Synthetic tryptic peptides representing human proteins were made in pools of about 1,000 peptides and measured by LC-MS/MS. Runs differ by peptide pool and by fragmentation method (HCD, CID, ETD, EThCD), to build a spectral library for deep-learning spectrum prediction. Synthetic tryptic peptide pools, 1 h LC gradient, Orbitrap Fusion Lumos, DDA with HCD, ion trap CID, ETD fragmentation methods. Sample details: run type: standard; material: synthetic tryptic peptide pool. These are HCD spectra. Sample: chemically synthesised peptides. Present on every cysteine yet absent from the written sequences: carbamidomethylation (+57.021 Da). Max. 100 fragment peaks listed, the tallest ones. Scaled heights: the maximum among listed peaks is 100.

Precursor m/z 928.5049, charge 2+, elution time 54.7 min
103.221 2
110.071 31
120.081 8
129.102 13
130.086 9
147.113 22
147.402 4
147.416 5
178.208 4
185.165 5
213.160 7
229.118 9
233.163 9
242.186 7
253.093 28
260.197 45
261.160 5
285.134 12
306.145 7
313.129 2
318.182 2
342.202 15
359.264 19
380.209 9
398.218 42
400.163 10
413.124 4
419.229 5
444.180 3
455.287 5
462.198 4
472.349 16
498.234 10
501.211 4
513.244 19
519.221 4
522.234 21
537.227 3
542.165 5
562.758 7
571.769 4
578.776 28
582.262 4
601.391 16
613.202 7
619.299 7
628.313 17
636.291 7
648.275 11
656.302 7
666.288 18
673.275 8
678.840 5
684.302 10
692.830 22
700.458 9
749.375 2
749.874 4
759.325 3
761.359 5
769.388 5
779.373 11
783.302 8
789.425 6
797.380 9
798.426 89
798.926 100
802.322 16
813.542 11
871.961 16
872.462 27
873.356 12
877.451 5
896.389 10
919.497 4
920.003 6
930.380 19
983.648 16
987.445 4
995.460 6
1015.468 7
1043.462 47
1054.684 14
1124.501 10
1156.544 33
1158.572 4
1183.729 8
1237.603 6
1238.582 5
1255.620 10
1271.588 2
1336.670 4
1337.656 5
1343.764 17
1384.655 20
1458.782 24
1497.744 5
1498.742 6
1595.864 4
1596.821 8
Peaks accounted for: 147.113: y1 +K, 260.197: y2 +L, 359.264: y3 +V, 472.349: y4 +L, 601.391: y5 +E, 700.458: y6 +V, 813.542: y7 +L, 983.648: y9 +GL, 1054.684: y10 +A, 1183.729: y11 +E, 1343.764: y12 +C, 1458.782: y13 +D, 1595.864: y14 +H, 798.426: y14++, 871.961: y15++ +F, 261.160: b2 +IF, 398.218: b3 +H, 513.244: b4 +D, 673.275: b5 +C, 802.322: b6 +E, 873.356: b7 +A, 930.380: b8 +G, 1043.462: b9 +L, 522.234: b9++, 1156.544: b10 +L, 578.776: b10++, 1255.620: b11 +V, 628.313: b11++, 1384.655: b12 +E, 692.830: b12++, 1497.744: b13 +L, 749.375: b13++, 1596.821: b14 +V, 129.102: y1-H2O, 130.086: y1-NH3, 242.186: y2-H2O, 789.425: y14-H2O++, 380.209: b3-H2O, 1237.603: b11-H2O, 619.299: b11-H2O++, 233.163: a2, 1015.468: a9, 919.497: prec-H2O++, 185.165: internal LV-CO, 213.160: internal LV, 229.118: internal VE, 253.093: internal HD, 285.134: internal FH, 342.202: internal LVE, 400.163: internal FHD, 413.124: internal HDC, 455.287: internal LLVE, 542.165: internal HDCE, 110.071: H immonium, 120.081: F immonium, 749.874: b13++ iso1, 798.926: y14++ iso1, 872.462: y15++ iso1, 920.003: prec-H2O++ iso1, 1498.742: b13 iso1
Proposed sequence: IFHDCEAGLLVELVLK
Assignment confidence: 99%
Could also be: n/a
Modifications: only the fixed ones; Intensity explained: 81%; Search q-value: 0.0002